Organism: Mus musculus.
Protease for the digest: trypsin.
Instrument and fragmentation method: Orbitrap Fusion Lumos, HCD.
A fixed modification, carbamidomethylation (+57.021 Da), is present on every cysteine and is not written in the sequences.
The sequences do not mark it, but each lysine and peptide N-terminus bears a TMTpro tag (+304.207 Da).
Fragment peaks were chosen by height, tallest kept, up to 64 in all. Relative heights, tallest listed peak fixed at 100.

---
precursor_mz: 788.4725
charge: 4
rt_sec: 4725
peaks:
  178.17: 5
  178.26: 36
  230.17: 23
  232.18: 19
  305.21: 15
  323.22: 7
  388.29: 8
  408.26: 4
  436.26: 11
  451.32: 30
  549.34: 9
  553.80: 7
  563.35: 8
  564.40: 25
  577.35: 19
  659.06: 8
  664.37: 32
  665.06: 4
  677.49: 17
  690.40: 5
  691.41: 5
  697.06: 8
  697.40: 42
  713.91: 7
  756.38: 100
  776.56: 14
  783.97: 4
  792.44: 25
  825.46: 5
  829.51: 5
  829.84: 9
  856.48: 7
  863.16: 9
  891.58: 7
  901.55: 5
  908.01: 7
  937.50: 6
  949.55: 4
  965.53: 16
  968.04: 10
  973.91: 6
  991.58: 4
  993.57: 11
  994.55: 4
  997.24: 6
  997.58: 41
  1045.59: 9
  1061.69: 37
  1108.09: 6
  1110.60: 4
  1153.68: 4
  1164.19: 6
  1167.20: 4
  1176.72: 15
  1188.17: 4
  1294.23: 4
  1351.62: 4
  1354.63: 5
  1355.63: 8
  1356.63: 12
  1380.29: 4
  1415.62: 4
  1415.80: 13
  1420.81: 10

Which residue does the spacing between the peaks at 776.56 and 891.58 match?
Taking the difference yields 115.02, in agreement with aspartate (D), residue mass 115.03.

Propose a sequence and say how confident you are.
MIDGKPEYKN[+0.9840]GLDVLLK (confidence 0.99)

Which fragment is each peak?
451.32 y1
564.40 y2
677.49 y3
776.56 y4
891.58 y5
1061.69 y7
1176.72 y8
829.84 y14^3+
436.26 b1
549.34 b2
664.37 b3
1153.68 b5
577.35 b5^2+
690.40 b7^2+
659.06 b9^3+
1045.59 b10^2+
697.40 b10^3+
1188.17 b13^2+
792.44 b13^3+
825.46 b14^3+
1294.23 b15^2+
863.16 b15^3+
408.26 a1
783.97 precursor-H2O^4+
937.50 int(PEYKN[+0.9840])
305.21 whole tag